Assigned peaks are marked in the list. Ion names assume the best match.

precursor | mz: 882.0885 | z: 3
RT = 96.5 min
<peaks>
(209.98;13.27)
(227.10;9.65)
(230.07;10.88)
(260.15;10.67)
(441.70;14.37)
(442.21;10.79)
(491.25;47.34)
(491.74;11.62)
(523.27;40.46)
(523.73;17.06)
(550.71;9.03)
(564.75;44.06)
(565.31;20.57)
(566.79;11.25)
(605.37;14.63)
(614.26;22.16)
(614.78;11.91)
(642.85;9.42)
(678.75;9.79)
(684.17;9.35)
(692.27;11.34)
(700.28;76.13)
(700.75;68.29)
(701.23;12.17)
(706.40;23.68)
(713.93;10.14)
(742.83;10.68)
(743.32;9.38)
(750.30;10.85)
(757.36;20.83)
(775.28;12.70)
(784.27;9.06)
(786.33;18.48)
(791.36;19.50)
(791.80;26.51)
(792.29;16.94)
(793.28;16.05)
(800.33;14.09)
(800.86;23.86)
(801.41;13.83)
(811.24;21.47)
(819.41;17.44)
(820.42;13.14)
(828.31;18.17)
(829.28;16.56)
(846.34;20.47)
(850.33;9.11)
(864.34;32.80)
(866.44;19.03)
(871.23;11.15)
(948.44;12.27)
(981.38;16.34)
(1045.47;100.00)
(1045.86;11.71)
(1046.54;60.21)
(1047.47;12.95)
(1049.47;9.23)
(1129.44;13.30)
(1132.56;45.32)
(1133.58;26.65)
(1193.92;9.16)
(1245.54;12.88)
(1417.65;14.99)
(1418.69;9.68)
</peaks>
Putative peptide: unknown
Observed mass: 2643.244 Da

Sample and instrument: The sample was obtained from Homo sapiens. Cleavage enzyme: trypsin. Instrument = Orbitrap Fusion Lumos; fragmentation = HCD. Fragment m/z values are accurate only to about 0.5.